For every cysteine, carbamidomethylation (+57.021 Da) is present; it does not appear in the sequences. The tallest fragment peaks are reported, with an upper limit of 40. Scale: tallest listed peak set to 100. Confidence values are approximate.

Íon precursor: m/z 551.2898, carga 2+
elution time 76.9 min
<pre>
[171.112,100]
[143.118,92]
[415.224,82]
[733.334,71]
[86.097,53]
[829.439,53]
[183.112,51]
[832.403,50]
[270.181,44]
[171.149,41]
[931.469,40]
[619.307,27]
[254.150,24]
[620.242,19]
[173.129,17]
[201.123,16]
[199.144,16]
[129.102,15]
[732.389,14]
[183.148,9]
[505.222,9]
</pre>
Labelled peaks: imm L/I (86.097), y1-H2O (129.102), a2 (143.118), b2 (171.112), int(VV-CO) (171.149), int(VV) (199.144), b3 (270.181), y4 (505.222), y6 (733.334), y7 (832.403), y8 (931.469)
Candidates, best first:
1) AVVVLDENDK (prob. 0.65)
2) AVVVIDENDK (prob. 0.20)
The sequence fits with Ile and with Leu.
Neutral mass: 1100.565 Da

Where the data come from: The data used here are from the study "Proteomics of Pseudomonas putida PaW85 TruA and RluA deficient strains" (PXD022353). Organism: Pseudomonas putida KT2440. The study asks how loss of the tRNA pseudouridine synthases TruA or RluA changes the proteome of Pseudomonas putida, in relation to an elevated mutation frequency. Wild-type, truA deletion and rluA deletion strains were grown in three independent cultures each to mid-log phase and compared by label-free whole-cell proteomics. The sample: strain: PaW85 (KT2440 isogenic); material: whole cells; genotype: truA deletion; medium: M9 glucose + casamino acids; time: mid-log phase. Protease for the digest: trypsin. For these measurements the instrument was LTQ Orbitrap XL.